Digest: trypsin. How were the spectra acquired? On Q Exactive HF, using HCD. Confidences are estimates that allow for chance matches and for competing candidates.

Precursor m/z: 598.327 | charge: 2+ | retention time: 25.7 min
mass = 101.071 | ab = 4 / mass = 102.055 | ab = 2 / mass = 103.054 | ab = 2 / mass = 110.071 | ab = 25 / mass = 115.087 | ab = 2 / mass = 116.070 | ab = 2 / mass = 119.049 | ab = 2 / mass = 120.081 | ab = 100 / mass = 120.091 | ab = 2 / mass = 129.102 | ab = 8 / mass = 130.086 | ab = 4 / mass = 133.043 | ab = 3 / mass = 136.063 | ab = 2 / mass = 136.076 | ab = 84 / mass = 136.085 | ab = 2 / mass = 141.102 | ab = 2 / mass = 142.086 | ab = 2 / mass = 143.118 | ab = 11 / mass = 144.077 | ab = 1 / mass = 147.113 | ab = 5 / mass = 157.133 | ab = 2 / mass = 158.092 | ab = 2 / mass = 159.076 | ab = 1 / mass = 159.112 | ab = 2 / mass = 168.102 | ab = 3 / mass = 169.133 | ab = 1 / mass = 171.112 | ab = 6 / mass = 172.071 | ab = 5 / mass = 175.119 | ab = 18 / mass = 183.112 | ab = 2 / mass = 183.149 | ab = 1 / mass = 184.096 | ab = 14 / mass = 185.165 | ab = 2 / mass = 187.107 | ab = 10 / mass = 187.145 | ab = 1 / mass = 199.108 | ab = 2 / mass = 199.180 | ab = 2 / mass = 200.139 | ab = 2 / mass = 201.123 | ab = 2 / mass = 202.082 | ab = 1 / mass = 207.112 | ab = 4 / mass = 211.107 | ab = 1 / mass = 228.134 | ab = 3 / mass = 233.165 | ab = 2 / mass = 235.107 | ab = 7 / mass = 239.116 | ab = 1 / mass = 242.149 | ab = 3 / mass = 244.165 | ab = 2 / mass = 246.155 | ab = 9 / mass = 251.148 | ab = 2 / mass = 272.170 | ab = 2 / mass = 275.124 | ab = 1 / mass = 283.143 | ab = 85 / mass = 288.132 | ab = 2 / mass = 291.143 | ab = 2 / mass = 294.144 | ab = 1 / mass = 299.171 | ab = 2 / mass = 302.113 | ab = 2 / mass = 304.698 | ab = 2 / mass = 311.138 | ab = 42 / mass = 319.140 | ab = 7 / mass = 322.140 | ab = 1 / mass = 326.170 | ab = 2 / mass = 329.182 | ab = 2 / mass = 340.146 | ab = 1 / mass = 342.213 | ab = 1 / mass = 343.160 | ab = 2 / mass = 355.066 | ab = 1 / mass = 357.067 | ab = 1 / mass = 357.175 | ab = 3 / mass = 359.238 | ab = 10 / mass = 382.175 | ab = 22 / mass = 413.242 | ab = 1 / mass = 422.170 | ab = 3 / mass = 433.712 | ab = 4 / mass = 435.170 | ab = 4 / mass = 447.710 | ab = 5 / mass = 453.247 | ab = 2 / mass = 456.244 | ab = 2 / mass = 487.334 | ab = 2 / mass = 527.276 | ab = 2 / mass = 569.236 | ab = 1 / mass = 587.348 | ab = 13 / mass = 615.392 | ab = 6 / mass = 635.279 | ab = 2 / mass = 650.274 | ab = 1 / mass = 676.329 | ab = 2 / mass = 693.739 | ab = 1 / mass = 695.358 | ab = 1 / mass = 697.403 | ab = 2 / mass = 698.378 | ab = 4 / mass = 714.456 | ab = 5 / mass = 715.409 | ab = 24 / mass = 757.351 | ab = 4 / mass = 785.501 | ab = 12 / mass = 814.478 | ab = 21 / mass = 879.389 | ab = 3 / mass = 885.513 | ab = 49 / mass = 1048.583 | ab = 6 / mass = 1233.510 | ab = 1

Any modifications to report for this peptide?
Yes. Modification list: succinylation on K6.

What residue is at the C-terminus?
That is arginine (R).

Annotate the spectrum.
- 101.071: imm(Q)
- 120.081: imm(F)
- 136.076: imm(Y)
- 143.118: internal AV-CO
- 158.092: y1-NH3
- 171.112: internal AV
- 175.119: y1
- 200.139: internal VQ-CO
- 207.112: internal YA-CO
- 228.134: internal VQ
- 235.107: internal YA
- 246.155: y2
- 283.143: a2
- 299.171: internal AVQ
- 311.138: b2
- 329.182: internal QK[Succinyl]-CO
- 342.213: y3-NH3
- 357.175: internal QK[Succinyl]
- 359.238: y3
- 382.175: b3
- 456.244: internal VQK[Succinyl]
- 587.348: y4
- 698.378: y5-NH3
- 715.409: y5
- 814.478: y6
- 885.513: y7
- 1048.583: y8

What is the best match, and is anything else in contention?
{"FYAVQK[Succinyl]LAR": 0.99}

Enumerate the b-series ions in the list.
b2 and b3.

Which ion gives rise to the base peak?
m/z 120.081 corresponds to imm(F), i.e. the immonium ion of phenylalanine.

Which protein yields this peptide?
MICOS complex subunit Mic60 (Immt, Q8CAQ8), residues 634 to 642.

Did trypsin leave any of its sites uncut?
Zero.